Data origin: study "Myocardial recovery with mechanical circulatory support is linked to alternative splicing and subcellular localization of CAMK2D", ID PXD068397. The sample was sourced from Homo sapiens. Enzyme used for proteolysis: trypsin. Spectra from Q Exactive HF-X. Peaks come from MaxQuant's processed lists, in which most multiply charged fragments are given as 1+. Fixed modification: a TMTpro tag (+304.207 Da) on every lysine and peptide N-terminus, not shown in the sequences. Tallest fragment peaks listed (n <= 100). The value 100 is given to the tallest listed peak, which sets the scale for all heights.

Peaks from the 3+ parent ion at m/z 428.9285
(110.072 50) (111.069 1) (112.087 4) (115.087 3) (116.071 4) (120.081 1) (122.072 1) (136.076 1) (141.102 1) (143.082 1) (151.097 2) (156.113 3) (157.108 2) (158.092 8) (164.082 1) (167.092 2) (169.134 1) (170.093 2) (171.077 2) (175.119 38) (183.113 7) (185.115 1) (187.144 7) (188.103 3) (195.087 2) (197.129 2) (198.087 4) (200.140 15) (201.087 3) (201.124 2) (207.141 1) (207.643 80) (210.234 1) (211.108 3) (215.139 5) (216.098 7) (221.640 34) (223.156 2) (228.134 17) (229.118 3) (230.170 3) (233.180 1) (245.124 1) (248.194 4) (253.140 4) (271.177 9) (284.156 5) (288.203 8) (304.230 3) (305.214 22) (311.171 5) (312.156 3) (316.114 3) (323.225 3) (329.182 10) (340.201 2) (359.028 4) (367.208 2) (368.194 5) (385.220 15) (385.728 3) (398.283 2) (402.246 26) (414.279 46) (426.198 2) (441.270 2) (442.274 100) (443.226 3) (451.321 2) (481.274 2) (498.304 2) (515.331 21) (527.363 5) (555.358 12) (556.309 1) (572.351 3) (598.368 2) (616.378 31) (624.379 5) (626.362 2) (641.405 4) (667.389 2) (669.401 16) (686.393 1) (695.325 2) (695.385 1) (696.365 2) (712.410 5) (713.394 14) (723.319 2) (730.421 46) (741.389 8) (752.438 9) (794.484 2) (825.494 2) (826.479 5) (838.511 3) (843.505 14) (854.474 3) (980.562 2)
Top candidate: HLNTINIR
Probability correct: 99%
Mods: only the fixed ones; Monoisotopic mass: 1283.7635 Da; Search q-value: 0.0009; Protein match: WASH complex subunit 4 (WASHC4, Q2M389); Protein's organism: Homo sapiens; Order not fixed by the main ion series: none
Fragment ions: 442.274 [b1], 110.072 [immonium H], 414.279 [a1], 730.421 [y6], 175.119 [y1], 221.640 [b1(2+)], 616.378 [y5], 402.246 [y3], 305.214 [intact tag], 515.331 [y4], 228.134 [internal LN], 669.401 [b3], 200.140 [internal LN-CO], 385.220 [y3-NH3], 843.505 [y7], 713.394 [y6-NH3], 555.358 [b2], 329.182 [internal LNT], 752.438 [b4-H2O], 271.177 [y2-NH3], 158.092 [y1-NH3], 288.203 [y2], 216.098 [internal NT], 187.144 [internal TI-CO], 311.171 [internal LNT-H2O], 527.363 [a2], 826.479 [y7-NH3], 215.139 [internal TI], 712.410 [y6-H2O], 198.087 [internal NT-H2O], 641.405 [a3], 112.087 [immonium R-NH3], 188.103 [internal NT-CO], 443.226 [internal NTIN], 385.728 [b4(2+)], 598.368 [y5-H2O], 825.494 [y7-H2O], 498.304 [y4-NH3], 197.129 [internal TI-H2O], 157.108 [y1-H2O]